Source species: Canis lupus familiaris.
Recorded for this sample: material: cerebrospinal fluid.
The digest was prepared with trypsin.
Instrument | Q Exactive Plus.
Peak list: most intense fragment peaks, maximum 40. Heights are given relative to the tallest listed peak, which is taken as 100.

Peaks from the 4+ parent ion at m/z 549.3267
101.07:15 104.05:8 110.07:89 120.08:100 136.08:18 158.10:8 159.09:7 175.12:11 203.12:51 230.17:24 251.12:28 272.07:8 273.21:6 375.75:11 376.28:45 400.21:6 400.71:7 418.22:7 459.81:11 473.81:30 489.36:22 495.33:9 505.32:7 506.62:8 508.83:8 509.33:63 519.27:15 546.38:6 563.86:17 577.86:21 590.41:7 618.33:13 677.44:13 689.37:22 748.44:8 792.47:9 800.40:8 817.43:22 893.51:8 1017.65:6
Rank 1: (+229.16)-K(+229.16)YPVAHFTDSTLK(+229.16) [almost certain]
Modified residues: a TMT 6/10/11-plex tag on the N-terminus, a TMT 6/10/11-plex tag on K1 and a TMT 6/10/11-plex tag on K13
Molecular formula: C94[13C]12H167N20[15N]3O26
Calculated mass: 2193.2766 Da
Intensity explained: 61%
From protein: Serpin family G member 1 (SERPING1, A0A8P0NZC4)
Protein's organism: Canis lupus
Neutral mass: 2193.278 Da
Marked peaks:
101.07 15 ?
104.05 8 ?
110.07 89 imm H
120.08 100 imm F
136.08 18 imm Y
158.10 8 ?
159.09 7 ?
175.12 11 ?
203.12 51 ?
230.17 24 intact tag
251.12 28 ?
272.07 8 ?
273.21 6 ?
375.75 11 b2++
376.28 45 y1
400.21 6 ?
400.71 7 ?
418.22 7 ?
459.81 11 ?
473.81 30 b4++
489.36 22 y2
495.33 9 ?
505.32 7 ?
506.62 8 b9+++
508.83 8 ?
509.33 63 b5++
519.27 15 ?
546.38 6 ?
563.86 17 ?
577.86 21 b6++
590.41 7 y3
618.33 13 ?
677.44 13 y4
689.37 22 ?
748.44 8 ?
792.47 9 y5
800.40 8 ?
817.43 22 ?
893.51 8 y6
1017.65 6 b5